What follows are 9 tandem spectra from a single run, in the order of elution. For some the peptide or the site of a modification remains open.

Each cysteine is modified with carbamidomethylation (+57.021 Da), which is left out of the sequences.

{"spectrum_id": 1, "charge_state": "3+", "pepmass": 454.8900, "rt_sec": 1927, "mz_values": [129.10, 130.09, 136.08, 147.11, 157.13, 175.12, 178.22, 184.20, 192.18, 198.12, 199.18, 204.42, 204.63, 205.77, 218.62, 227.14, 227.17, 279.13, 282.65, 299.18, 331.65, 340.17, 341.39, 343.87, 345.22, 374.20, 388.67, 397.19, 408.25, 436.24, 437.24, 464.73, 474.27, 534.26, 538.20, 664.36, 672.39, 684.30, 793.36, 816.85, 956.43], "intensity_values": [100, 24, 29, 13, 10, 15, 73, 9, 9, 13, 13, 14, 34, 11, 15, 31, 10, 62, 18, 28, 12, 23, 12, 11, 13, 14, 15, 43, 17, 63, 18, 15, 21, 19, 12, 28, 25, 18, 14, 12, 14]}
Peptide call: none found

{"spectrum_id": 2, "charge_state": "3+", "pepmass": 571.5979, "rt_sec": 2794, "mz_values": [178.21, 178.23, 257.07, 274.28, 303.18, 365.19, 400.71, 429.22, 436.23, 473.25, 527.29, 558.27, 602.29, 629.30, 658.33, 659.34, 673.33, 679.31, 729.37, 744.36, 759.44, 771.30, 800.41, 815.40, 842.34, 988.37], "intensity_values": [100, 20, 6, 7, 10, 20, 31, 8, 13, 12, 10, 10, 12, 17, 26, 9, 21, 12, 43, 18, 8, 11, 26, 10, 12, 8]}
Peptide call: no reliable match

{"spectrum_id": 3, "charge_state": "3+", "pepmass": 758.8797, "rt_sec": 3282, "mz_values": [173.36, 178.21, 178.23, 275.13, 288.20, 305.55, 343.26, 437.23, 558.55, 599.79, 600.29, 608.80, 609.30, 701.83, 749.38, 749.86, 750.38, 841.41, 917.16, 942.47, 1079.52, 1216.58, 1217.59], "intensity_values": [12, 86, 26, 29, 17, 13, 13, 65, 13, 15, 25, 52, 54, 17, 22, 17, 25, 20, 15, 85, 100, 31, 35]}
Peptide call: unassigned

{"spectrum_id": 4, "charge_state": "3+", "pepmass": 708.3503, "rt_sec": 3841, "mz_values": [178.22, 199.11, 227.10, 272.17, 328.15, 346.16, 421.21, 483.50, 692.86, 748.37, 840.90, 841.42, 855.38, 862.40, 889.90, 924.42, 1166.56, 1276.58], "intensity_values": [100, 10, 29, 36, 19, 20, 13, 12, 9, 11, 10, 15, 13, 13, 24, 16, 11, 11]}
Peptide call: none found

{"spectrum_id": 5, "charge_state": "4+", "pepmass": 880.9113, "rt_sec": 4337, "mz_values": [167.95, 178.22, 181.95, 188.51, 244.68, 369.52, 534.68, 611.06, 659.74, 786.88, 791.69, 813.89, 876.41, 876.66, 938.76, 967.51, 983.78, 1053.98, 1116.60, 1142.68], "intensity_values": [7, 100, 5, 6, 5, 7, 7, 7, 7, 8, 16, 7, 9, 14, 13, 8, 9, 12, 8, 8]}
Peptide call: unknown

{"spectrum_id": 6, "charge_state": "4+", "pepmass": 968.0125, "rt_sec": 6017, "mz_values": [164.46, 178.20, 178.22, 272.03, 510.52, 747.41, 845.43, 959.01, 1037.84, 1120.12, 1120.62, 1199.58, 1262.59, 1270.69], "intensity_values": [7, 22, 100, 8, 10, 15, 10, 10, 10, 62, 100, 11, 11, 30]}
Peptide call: no confident match

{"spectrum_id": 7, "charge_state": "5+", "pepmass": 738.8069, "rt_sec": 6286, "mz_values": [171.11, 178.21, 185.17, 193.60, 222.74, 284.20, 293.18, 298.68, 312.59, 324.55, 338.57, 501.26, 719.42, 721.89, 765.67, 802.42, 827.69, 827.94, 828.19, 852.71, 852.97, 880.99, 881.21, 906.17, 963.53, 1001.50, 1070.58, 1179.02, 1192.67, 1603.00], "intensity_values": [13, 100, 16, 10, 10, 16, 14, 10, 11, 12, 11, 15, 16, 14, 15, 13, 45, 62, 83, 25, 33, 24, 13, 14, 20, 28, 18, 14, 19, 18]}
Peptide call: VALVTFNSAAHNKPSLIRDLLDTVLPHLYNETK (confidence 60%); or none of these (confidence 40%)
Labelled peaks: 171.11 b2, 284.20 b3, 501.26 y8²⁺, 906.17 y23³⁺, 1001.50 y8

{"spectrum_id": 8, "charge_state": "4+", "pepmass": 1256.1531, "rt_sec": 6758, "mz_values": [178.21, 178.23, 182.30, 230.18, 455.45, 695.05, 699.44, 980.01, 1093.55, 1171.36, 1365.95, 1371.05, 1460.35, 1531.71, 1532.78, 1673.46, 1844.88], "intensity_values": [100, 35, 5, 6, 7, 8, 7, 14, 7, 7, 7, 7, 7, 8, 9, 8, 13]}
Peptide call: unidentified

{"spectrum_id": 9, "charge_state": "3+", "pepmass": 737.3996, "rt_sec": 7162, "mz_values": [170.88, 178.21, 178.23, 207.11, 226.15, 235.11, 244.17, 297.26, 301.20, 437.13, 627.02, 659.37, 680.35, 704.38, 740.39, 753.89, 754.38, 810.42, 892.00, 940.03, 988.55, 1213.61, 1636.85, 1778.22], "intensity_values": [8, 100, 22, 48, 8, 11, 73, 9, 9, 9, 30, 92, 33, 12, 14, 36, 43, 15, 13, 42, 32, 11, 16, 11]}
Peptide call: SFPPLADRFMNAVFFLLPK (confidence 60%); or none of these (confidence 40%)
Labelled peaks: 207.11 a2, 226.15 y2-H2O, 235.11 b2, 244.17 y2, 627.02 y16³⁺, 659.37 y17³⁺, 940.03 y16²⁺, 988.55 y17²⁺

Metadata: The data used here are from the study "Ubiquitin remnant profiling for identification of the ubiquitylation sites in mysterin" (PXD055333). In terms of species, the sample is from Homo sapiens. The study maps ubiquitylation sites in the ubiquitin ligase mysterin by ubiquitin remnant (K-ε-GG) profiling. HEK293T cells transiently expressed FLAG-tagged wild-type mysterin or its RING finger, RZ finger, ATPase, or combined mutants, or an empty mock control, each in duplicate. Sample details: strain: HEK293T; material: cells; genotype: mysterin RING finger and RZ finger mutant (H4014N/H4509A) overexpression; extract: K-ε-GG ubiquitin remnant peptide enrichment. Protein digestion was performed with trypsin. Data were collected with HCD fragmentation on Orbitrap Fusion Lumos.